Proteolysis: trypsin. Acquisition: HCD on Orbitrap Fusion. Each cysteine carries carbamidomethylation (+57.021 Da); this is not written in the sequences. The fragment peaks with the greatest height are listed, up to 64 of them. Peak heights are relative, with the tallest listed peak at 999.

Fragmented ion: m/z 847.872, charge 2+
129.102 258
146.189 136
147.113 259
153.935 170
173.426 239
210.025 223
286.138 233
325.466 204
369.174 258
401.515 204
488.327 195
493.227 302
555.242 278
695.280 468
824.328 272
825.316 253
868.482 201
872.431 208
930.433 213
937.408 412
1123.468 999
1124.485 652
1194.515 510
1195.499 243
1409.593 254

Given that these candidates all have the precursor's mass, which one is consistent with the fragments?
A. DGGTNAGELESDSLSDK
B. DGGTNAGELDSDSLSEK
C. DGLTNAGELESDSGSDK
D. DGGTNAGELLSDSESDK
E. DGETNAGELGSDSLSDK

C fits best. The b and y ions that match come to 1 for A, 1 for B, 9 for C, 1 for D and 1 for E.

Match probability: 0.99
Fragment assignments: y1 at 147.113 | y5 at 493.227 | y7 at 695.280 | y8 at 824.328 | y9 at 937.408 | y11 at 1123.468 | y12 at 1194.515 | y14 at 1409.593 | b3 at 286.138 | y1-18 at 129.102 | b4-18 at 369.174 | b6-17 at 555.242